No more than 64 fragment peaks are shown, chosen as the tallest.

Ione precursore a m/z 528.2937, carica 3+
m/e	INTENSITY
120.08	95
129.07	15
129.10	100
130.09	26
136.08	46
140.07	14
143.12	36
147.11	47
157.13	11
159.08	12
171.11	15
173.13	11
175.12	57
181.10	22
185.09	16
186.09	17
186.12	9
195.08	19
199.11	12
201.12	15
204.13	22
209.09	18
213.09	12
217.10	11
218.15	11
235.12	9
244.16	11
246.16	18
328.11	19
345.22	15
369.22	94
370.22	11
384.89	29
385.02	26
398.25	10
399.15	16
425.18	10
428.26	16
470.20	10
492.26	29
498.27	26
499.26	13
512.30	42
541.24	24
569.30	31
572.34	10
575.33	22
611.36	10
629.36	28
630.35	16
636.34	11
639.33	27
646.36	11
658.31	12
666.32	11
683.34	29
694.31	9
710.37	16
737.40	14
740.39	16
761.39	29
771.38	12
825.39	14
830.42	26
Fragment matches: 129.10 (y1-H2O) | 130.09 (y1-NH3) | 147.11 (y1) | 186.12 (y2-H2O) | 204.13 (y2) | 398.25 (b4) | 512.30 (b5) | 572.34 (y6) | 611.36 (b6) | 629.36 (y7) | 710.37 (b16-NH3^2+) | 737.40 (b8-H2O) | 740.39 (y8-NH3)
Best match: RLGANVGSAQGPTGLGK - strong, 90%
PTMs: none
Calculated mass: 1581.8587 Da
Share of listed intensity explained: 24%
Bonds covered: 7 of 16
From protein: Photosystem II CP43 reaction center protein (psbC, P56778)
Position in protein: 323-339
Termini: one end was not made by the enzyme
Residues whose order the peaks leave open: R1-A4, G7-Q10, P12-L15

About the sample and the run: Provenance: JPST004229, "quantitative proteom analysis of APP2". The analysed material came from Arabidopsis thaliana. The protease here was trypsin. Mass spectrometer Orbitrap Exploris 480, fragmentation HCD.